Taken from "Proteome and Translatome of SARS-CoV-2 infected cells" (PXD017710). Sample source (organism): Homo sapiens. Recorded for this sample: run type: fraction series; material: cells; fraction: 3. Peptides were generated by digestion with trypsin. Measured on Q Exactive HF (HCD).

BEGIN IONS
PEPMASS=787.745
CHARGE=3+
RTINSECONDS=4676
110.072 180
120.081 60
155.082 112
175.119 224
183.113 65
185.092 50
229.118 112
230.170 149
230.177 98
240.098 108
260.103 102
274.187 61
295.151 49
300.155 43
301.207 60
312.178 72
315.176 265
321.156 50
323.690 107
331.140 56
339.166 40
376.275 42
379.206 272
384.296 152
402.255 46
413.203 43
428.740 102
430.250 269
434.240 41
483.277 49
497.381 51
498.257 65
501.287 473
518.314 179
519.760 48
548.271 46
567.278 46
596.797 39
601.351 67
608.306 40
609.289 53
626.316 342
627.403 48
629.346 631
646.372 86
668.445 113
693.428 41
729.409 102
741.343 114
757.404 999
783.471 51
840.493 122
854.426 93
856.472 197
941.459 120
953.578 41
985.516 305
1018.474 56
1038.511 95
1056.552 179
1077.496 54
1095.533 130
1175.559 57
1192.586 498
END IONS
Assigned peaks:
175.12,y1 +R
312.18,y2 +H
498.26,y3 +W
626.32,y4 +Q
741.34,y5 +D
854.43,y6 +L
941.46,y7 +S
1038.51,y8 +P
519.76,y8++
1095.53,y9 +G
548.27,y9++
1192.59,y10 +P
596.80,y10++
301.21,b1 +(+229.16)-A
430.25,b2 +E
501.29,b3 +A
629.35,b4 +Q
757.40,b5 +Q
856.47,b6 +V
985.52,b7 +E
1056.55,b8 +A
295.15,y2-NH3
608.31,y4-H2O
609.29,y4-NH3
1175.56,y10-NH3
483.28,b3-H2O
402.26,a2
601.35,a4
729.41,a5
155.08,internal PG
185.09,internal PS
229.12,internal VE
300.16,internal VEA
339.17,internal PGPS
413.20,internal PSLD
567.28,internal PGPSLD
110.07,imm(H)
230.17,whole tag
Candidate: (+229.16)-AEAQQVEALPGPSLDQWHR
ID confidence: confident, 99%
Also possible: n/a
Mods: a TMT 6/10/11-plex tag on the N-terminus
Elemental formula: C101[13C]4H162N29[15N]O32
Theoretical neutral mass: 2360.2076 Da
Share of listed intensity explained: 72%
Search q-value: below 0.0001
Source protein: ADP-ribosylation factor-like protein 6-interacting protein 4 (ARL6IP4, Q66PJ3)
Location: 129-147
Species: Homo sapiens